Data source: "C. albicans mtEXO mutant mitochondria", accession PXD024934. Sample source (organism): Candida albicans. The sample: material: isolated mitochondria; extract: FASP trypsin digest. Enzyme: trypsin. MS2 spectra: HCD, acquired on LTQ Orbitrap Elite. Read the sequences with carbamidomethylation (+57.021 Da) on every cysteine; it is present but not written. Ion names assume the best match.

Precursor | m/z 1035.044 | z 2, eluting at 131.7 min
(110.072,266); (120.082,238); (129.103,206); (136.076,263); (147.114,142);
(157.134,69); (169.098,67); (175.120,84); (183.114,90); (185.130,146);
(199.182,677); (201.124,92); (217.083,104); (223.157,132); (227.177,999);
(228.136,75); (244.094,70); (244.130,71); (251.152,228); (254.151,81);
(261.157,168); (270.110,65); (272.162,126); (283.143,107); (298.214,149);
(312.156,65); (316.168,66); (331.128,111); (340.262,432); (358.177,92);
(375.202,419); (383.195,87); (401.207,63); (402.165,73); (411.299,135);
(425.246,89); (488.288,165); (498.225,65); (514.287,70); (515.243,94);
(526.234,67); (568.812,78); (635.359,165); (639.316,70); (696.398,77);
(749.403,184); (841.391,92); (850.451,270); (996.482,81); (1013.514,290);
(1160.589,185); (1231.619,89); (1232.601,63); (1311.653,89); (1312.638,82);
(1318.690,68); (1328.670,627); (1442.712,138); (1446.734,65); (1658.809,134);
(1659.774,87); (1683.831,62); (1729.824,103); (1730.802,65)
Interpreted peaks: 227.177 -> b2; 199.182 -> a2; 1328.670 -> y11; 340.262 -> b3; 375.202 -> y3; 1013.514 -> y8; 850.451 -> y7; 136.076 -> immonium Y; 120.082 -> immonium F; 129.103 -> y1-H2O; 1160.589 -> y9; 749.403 -> y6; 261.157 -> y2; 488.288 -> y4; 635.359 -> y5; 298.214 -> int(ILA); 185.130 -> int(LA); 147.114 -> y1; 1442.712 -> y12; 411.299 -> b4; 1658.809 -> y14; 272.162 -> int(LAS); 331.128 -> int(SEN); 283.143 -> int(NPA); 217.083 -> int(SE); 1729.824 -> y15; 358.177 -> y3-NH3; 1311.653 -> y11-NH3; 1231.619 -> y10; 254.151 -> int(LAS-H2O); 996.482 -> y8-NH3; 228.136 -> int(IN); 402.165 -> int(ASEN); 244.130 -> y2-NH3; 244.094 -> int(EN); 157.134 -> int(LA-CO); 169.098 -> int(PA); 526.234 -> int(FYTN); 316.168 -> int(PAF); 401.207 -> int(LASE)
Sequences that fit:
1) LILASENPAFYTNFINNK: firm, 99%
Chemical formula: C96H145N23O28
Monoisotopic mass: 2068.0629 Da
Bond coverage: 15 of 17
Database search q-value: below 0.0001
Neutral mass: 2068.073 Da